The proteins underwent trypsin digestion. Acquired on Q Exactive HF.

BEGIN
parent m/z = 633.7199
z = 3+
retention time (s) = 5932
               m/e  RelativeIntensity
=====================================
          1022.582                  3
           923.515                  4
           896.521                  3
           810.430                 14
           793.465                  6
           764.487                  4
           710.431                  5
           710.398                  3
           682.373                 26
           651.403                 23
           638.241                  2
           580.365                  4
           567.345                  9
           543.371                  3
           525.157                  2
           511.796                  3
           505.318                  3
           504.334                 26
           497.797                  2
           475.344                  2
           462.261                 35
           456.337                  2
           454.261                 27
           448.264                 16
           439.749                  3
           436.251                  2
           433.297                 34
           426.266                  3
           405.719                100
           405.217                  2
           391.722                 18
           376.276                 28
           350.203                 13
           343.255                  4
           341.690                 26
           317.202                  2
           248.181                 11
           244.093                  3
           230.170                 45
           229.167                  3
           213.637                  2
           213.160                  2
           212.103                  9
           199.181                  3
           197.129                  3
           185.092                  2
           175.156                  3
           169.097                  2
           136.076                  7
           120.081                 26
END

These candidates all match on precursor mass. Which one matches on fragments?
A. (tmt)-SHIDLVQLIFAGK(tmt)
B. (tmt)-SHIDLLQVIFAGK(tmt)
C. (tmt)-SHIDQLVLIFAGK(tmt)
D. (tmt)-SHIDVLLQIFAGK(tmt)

Option C.

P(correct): 0.99
Ion assignments: 120.08 (F immonium), 213.16 (internal-LV), 230.17 (intact tag), 244.09 (internal-DQ), 317.20 (b1), 341.69 (b4²⁺), 376.28 (y1), 405.72 (b5²⁺), 426.27 (a2), 433.30 (y2), 436.25 (b2-H2O), 454.26 (b2), 462.26 (b6²⁺), 504.33 (y3), 511.80 (b7²⁺), 567.35 (b3), 651.40 (y4), 682.37 (b4), 764.49 (y5), 810.43 (b5), 923.52 (b6), 1022.58 (b7)